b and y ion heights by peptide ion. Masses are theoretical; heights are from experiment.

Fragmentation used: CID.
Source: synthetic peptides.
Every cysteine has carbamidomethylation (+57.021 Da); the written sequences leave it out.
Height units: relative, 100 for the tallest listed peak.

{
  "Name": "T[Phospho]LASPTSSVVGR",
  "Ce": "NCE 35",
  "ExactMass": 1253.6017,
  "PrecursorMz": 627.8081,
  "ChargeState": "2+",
  "mz_array": [232.140,295.105,331.209,366.142,401.725,430.277,445.241,453.174,480.759,517.309,537.301,550.227,604.341,705.389,738.307,802.442,889.474,924.407,960.511,1023.476,1073.595],
  "intensity_array": [10,19,9,49,2,5,7,17,3,7,3,4,4,2,2,57,100,3,21,4,2],
  "label": ["y2","b2","y3","b3","y8^2","y4","y9^2","b4","y10^2","y5","y11^2","b5","y6","y7","b7","y8","y9","b9","y10","b10","y11"]
}

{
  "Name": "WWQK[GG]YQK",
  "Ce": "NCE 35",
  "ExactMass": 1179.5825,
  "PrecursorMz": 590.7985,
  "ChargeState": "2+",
  "mz_array": [275.171,372.185,373.166,404.719,438.235,497.759,501.224,517.746,680.373,743.362,808.431,906.426,994.510,1034.484],
  "intensity_array": [6,2,30,1,23,11,9,14,39,9,100,8,12,31],
  "label": ["y2","b4^2","b2","y5^2","y3","y6^2","b3","b6^2","y4","b4","y5","b5","y6","b6"]
}

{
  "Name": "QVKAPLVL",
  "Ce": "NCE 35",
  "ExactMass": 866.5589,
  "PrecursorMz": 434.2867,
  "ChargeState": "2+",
  "mz_array": [132.102,228.134,231.170,319.205,344.254,356.229,368.739,370.257,427.266,441.307,524.319,637.403,640.439,736.472],
  "intensity_array": [16,3,14,4,6,18,100,2,7,2,2,17,8,34],
  "label": ["y1","b2","y2","b6^2","y3","b3","b7^2","y7^2","b4","y4","b5","b6","y6","b7"]
}

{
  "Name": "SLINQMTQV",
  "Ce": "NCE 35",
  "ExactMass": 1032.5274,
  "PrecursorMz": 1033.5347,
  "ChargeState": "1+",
  "mz_array": [314.207,347.193,428.250,478.233,556.309,606.292,687.349,720.334,788.397,833.419,916.456],
  "intensity_array": [1,2,2,3,19,9,42,22,34,14,100],
  "label": ["b3","y3","b4","y4","b5","y5","b6","y6","b7","y7","b8"]
}

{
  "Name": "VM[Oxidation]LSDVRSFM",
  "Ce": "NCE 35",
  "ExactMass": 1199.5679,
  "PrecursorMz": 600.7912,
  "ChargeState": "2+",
  "mz_array": [247.111,297.127,360.195,384.159,409.215,447.227,452.731,477.739,526.266,540.260,551.257,562.254,639.328,661.323,754.355,817.424,841.387,904.456,954.471,1051.524,1101.507],
  "intensity_array": [26,3,15,2,2,5,7,2,40,21,18,15,28,5,18,9,50,6,100,9,3],
  "label": ["b2","y2","b3","y3","b7^2","b4","b8^2","y8^2","b9^2","y4","y9^2","b5","y5","b6","y6","b7","y7","b8","y8","b9","y9"]
}

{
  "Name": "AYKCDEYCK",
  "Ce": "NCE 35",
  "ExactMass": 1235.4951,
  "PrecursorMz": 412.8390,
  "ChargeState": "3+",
  "mz_array": [147.113,235.108,307.143,319.634,384.155,437.657,465.687,470.207,501.705,523.233,545.702,583.236,599.249,638.260,874.307],
  "intensity_array": [1,8,3,9,14,2,1,24,100,2,2,41,5,2,2],
  "label": ["y1","b2","y2","b5^2","b6^2","y6^2","b7^2","y3","y7^2","b4","b8^2","y8^2","y4","b5","y6"]
}

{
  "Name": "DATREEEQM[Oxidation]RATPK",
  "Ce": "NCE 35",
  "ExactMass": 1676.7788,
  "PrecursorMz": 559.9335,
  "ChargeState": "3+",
  "mz_array": [244.166,345.213,416.250,424.226,444.220,480.207,488.748,553.725,573.263,631.775,667.294,695.841,702.305,717.818,719.387,746.365,766.344,831.348],
  "intensity_array": [6,8,2,6,2,5,6,100,3,1,5,11,7,34,2,1,6,6],
  "label": ["y2","y3","y4","y7^2","b4","b8^2","y8^2","b9^2","b5","b10^2","b11^2","y11^2","b6","b12^2","y6","y12^2","b13^2","b7"]
}

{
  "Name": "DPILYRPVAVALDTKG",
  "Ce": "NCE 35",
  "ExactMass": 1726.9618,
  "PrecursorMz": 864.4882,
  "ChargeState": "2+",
  "mz_array": [305.182,420.209,533.293,562.827,598.345,604.330,654.887,703.398,758.420,762.925,774.436,806.975,855.472,954.541,970.557,1025.578,1124.646,1126.658,1195.683,1289.721,1308.767,1423.794,1524.842],
  "intensity_array": [4,1,1,2,2,3,2,1,4,4,1,100,3,2,2,3,7,2,5,2,10,11,4],
  "label": ["y3","y4","y5","b10^2","b11^2","y6","b12^2","y7","b6","b14^2","y8","y15^2","b7","b8","y10","b9","b10","y11","b11","y12","b12","b13","b14"]
}

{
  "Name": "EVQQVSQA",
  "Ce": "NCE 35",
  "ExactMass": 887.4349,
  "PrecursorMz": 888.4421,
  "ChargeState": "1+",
  "mz_array": [357.177,404.214,485.235,532.273,584.304,660.331,671.336,799.394],
  "intensity_array": [2,2,12,7,100,15,28,72],
  "label": ["b3","y4","b4","y5","b5","y6","b6","b7"]
}

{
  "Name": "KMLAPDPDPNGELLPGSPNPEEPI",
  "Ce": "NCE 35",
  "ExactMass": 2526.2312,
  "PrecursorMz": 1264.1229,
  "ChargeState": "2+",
  "mz_array": [444.264,584.293,656.344,795.388,868.423,882.420,939.442,972.480,1036.495,1079.519,1085.528,1136.541,1149.579,1198.576,1378.667,1448.727,1491.751,1588.804,1645.825,1659.822,1732.857,1871.902,1943.953],
  "intensity_array": [3,6,16,11,21,2,2,1,100,2,4,4,24,1,10,1,94,1,3,12,14,9,7],
  "label": ["b4","y5","b6","y7","b8","y8","y9","b19^2","y10","b10","b21^2","b11","y11","b23^2","b13","y14","b14","b15","b16","y16","b17","y18","b19"]
}

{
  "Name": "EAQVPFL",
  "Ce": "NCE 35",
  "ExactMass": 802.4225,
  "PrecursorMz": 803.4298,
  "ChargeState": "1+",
  "mz_array": [279.170,329.146,376.223,428.214,475.292,525.267,603.350,672.335],
  "intensity_array": [3,24,100,66,10,5,6,22],
  "label": ["y2","b3","y3","b4","y4","b5","y5","b6"]
}

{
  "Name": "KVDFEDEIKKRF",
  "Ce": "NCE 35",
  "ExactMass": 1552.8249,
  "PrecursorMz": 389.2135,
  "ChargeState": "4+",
  "mz_array": [166.086,228.171,231.159,310.158,312.515,343.198,346.234,355.529,404.552,410.756,442.894,450.282,463.589,468.269,475.917,490.266,532.790,606.325,619.309],
  "intensity_array": [2,2,2,3,11,14,5,2,9,5,1,1,2,100,3,15,12,4,1],
  "label": ["y1","b2","y5^3","b5^2","y7^3","b3","y5^2","y8^3","y9^3","y6^2","y10^3","y3","b11^3","y7^2","y11^3","b4","y8^2","y9^2","b5"]
}